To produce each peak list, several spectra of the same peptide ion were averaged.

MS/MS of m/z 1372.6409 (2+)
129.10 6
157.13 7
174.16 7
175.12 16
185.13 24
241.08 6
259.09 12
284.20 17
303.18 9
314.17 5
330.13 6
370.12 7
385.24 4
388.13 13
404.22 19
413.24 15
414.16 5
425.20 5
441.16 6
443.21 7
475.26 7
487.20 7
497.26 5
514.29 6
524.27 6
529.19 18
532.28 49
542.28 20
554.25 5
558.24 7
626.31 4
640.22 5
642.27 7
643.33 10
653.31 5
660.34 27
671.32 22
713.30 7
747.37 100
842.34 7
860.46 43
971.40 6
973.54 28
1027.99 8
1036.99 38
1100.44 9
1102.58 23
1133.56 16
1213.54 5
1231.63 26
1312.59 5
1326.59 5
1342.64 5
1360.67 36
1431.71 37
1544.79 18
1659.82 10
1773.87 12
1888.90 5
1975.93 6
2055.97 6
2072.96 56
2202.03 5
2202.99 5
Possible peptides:
  ALVEEEPSDN(deam)DLAEEELLSQGATQR - 99%
Modified residues: deamidation on N10
Molecular formula: C113H182N30O49
Calculated mass: 2743.2672 Da
Explained intensity: 70%
Bond coverage: 20 of 24
Explained peaks: y1 (175.12); y2 (303.18); y3 (404.22); y4 (475.26); y5 (532.28); y6 (660.34); y7 (747.37); y8 (860.46); y9 (973.54); y10 (1102.58); y11 (1231.63); y12 (1360.67); y13 (1431.71); y14 (1544.79); y15 (1659.82); y20 (2202.99); b2 (185.13); b3 (284.20); b4 (413.24); b5 (542.28); b6 (671.32); b5-H2O (524.27); b6-H2O (653.31); a2 (157.13); a4 (385.24); a5 (514.29); a6 (643.33); internal EE-H2O (241.08); internal EE (259.09); internal LAE (314.17); internal AEE (330.13); internal EEE-H2O (370.12); internal EEE (388.13); internal LAEE (443.21); internal VEEE (487.20)

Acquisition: Biological source: Escherichia coli. Fragmented using HCD.